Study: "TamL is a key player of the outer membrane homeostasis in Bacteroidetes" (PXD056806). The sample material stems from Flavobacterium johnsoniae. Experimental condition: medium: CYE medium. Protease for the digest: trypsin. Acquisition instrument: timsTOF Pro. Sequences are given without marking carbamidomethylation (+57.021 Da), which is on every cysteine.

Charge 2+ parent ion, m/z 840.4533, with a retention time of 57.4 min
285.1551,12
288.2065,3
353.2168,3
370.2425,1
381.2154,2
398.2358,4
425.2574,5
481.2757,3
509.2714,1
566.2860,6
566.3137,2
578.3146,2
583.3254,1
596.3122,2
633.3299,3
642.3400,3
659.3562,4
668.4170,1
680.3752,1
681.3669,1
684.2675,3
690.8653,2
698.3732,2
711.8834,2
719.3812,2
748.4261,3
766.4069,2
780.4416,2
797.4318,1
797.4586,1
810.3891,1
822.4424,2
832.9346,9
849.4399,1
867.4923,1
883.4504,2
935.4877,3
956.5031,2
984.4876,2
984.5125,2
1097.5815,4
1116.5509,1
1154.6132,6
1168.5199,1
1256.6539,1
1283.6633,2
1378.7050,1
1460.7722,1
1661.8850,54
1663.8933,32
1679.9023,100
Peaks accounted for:
288.2065	y(2)
425.2574	y(3)
659.3562	y(5)
883.4504	y(7)
984.5125	y(8)
1097.5815	y(9)
1154.6132	y(10)
698.3732	y(12)^2+
285.1551	b(3)
398.2358	b(4)
583.3254	b(6)
797.4586	b(8)
642.3400	y(5)-NH3
633.3299	y(11)-NH3^2+
1378.7050	y(12)-NH3
381.2154	b(4)-NH3
509.2714	b(5)-NH3
566.2860	b(6)-NH3
370.2425	a(4)
1679.9023	parent
Possible peptides:
1. QGVIQGLTSHYAHLR | 99%
Monoisotopic mass: 1678.8903 Da
Precursor mass error: +1.0 ppm
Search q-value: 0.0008
Neutral mass: 1678.892 Da
Residues whose order the peaks leave open: Q1-V3, S9-H10, Y11-A12, L14-R15